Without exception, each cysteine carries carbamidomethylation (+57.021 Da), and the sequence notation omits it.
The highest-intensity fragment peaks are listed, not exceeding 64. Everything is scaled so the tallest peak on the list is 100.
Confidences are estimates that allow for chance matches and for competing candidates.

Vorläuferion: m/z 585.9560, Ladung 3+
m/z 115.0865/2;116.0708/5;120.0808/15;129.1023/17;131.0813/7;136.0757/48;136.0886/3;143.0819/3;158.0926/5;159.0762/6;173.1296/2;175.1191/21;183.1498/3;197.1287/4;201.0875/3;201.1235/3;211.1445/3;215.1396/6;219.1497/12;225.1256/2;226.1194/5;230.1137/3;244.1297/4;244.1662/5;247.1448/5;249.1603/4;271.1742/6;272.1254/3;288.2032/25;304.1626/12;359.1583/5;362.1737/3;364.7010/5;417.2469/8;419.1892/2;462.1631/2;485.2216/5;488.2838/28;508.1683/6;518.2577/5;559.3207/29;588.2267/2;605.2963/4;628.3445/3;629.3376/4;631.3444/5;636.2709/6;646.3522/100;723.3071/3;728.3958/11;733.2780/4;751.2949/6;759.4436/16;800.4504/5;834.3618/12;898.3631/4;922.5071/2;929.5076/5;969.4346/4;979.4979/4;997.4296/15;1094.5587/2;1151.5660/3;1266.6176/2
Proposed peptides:
1) VFDKDGN(+0.98)GYISAAELR | strong
Molecular formula: C77H118N20O27 | Monoisotopic mass: 1754.8475 Da | Precursor mass error: -0.8 ppm | Backbone bonds with an ion: 13 of 15 | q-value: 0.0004 | Neutral mass: 1754.846 Da
Identified fragments: 646.3522 is y6; 136.0757 is imm(Y); 559.3207 is y5; 488.2838 is y4; 288.2032 is y2; 175.1191 is y1; 759.4436 is y7; 120.0808 is imm(F); 997.4296 is b9; 219.1497 is a2; 834.3618 is b8; 417.2469 is y3; 131.0813 is internal SA-CO; 159.0762 is internal SA; 271.1742 is y2-NH3; 247.1448 is b2; 359.1583 is internal DKD; 158.0926 is y1-NH3; 244.1297 is internal DK; 605.2963 is b5; 969.4346 is a9; 629.3376 is y6-NH3; 201.1235 is internal IS; 272.1254 is internal AAE; 201.0875 is internal AE; 628.3445 is y6-H2O; 230.1137 is internal SAA; 362.1737 is b3; 1151.5660 is y11; 143.0819 is internal AA; 1266.6176 is y12; 115.0865 is internal AA-CO; 173.1296 is internal IS-CO; 1094.5587 is y10; 922.5071 is y8

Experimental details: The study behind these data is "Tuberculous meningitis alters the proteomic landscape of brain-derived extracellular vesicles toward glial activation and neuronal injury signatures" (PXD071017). The sample originates from Oryctolagus cuniculus. Brain-derived extracellular vesicles were isolated from young rabbits with tuberculous meningitis (Mycobacterium tuberculosis infection) and from age-matched uninfected controls. Label-free proteomics compared the EV protein content between infected and uninfected animals, with 5 animals per group. Conditions of this sample: material: brain-derived extracellular vesicles. The proteins underwent trypsin digestion. Data were collected on Orbitrap Exploris 240.